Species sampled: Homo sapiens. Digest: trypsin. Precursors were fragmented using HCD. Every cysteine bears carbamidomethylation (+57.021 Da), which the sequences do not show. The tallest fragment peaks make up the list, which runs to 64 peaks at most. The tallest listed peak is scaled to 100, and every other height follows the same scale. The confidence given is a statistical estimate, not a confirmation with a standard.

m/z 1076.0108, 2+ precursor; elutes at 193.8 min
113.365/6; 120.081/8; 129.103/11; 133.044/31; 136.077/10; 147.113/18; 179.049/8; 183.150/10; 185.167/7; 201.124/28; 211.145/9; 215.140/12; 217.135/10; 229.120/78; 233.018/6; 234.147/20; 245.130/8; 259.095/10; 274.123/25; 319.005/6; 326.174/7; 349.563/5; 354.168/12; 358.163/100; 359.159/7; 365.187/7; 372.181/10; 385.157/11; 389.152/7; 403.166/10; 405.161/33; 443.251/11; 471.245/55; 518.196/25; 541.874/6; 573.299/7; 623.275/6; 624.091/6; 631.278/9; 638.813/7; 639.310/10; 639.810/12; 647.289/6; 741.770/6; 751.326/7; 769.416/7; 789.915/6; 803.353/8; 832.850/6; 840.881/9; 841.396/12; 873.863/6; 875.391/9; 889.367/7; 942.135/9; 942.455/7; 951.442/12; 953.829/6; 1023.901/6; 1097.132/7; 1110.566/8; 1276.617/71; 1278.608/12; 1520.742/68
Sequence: VEELCPFPLDSLQQ(+0.98)EMSK (95%) or VEELCPFPLDSLQ(+0.98)QEMSK (5%)
Chemical formula: C93H147N21O33S2
Bonds covered: 11 of 17
Protein match: 2-oxoadipate dehydrogenase complex component E1 (DHTKD1, Q96HY7)
Residues: 835-852
Species: Homo sapiens
Residues the ladder does not order: V1-E2, P6-F7, P8-D10, S11-L12, Q14-E15
Annotated peaks, taking the likeliest candidate: y_1 +K 147.11, y_2 +S 234.15, y_3 +M 365.19, y_5 +Q(+0.98)E 623.28, y_6 +Q 751.33, y_8 +SL 951.44, y_11 +PLD 1276.62, y_11 2+ 638.81, y_13 +PF 1520.74, y_14 2+ +C 840.88, b_2 +VE 229.12, b_3 +E 358.16, b_4 +L 471.25, b_5 +C 631.28, b_7 +PF 875.39, y_1-H2O 129.10, a_2 201.12, a_4 443.25, internal PL-CO 183.15, internal PL 211.15, internal PF-CO 217.14, internal PF 245.13, internal EE 259.10, internal LC 274.12, internal PLD 326.17, internal ELC-H2O 385.16, internal ELC 403.17, internal CPF 405.16, internal QQ(+0.98)EM 518.20, Imm-F 120.08, Imm-C(cam) 133.04, y_11 2+ 13C 639.31, y_11 2+ 13C2 639.81